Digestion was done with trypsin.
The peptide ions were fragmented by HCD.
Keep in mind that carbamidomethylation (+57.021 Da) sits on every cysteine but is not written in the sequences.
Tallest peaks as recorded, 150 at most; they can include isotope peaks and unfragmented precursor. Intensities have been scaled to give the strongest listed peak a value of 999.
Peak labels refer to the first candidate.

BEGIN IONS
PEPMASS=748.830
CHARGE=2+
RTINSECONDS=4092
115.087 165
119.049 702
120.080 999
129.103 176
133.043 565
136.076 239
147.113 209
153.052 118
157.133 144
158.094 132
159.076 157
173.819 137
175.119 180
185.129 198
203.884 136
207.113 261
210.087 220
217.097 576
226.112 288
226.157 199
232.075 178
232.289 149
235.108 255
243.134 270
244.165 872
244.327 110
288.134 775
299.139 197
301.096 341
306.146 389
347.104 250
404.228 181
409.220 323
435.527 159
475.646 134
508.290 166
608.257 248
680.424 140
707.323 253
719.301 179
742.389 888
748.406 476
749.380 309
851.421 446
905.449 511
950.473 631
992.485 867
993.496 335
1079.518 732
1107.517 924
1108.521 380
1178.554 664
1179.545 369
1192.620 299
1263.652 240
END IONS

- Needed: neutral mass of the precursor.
  In daltons, 1495.645, from (m/z − 1.00728) × 2.

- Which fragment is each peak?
  175.119,y1
409.220,y3
508.290,y4
742.389,y6
905.449,y7
992.485,y8
1107.517,y9
1178.554,y10
159.076,b2
158.094,y1-NH3
301.096,b3-H2O
347.104,internal CAD
120.080,immonium F
133.043,immonium C(cam)
136.076,immonium Y
993.496,y8 M+1
1108.521,y9 M+1

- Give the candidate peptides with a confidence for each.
  GTCADSYSFVFSR [secure, 99%]

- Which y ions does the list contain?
  y1, y3, y4, y6, y7, y8, y9 and y10.

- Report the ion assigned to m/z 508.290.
  Assignment for m/z 508.290: y4, i.e. the last 4 residues (VFSR), charge 1+.